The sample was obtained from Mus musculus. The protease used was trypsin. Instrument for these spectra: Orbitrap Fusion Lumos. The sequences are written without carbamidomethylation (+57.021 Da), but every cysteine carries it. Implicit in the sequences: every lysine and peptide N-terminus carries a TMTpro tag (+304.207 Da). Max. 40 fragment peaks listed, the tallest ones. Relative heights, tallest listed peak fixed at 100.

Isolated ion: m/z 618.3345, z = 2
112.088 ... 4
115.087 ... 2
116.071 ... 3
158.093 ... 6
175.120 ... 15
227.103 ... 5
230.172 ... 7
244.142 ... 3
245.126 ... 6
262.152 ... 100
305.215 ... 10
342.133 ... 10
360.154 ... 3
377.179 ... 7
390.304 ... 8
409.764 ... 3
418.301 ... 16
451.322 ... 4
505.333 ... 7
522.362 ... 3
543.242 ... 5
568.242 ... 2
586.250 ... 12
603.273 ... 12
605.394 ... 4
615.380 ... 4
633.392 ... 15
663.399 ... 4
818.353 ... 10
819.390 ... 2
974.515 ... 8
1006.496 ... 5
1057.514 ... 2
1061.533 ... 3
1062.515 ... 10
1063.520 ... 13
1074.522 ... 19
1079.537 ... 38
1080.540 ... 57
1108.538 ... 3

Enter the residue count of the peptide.
8 residues.

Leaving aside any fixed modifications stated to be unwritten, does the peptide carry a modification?
No, there is none to report.

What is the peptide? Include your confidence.
ISQPEDSR
Estimated probability: 99%

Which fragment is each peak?
| m/z | ion |
|---|---|
| 175.12 | y1 |
| 262.15 | y2 |
| 377.18 | y3 |
| 603.27 | y5 |
| 418.30 | b1 |
| 505.33 | b2 |
| 633.39 | b3 |
| 974.52 | b6 |
| 158.09 | y1-NH3 |
| 244.14 | y2-H2O |
| 245.13 | y2-NH3 |
| 360.15 | y3-NH3 |
| 586.25 | y5-NH3 |
| 615.38 | b3-H2O |
| 390.30 | a1 |
| 605.39 | a3 |
| 227.10 | internal PE |
| 342.13 | internal PED |
| 112.09 | R-NH3 immonium |
| 305.22 | tag ion |

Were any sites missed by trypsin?
There are none.

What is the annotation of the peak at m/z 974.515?
At m/z 974.515 the ion is b6, which denotes the first 6 residues (ISQPED), charge 1+.

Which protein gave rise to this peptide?
SUZ RNA-binding domain-containing (Szrd1, Q6NXN1), residues 123 to 130.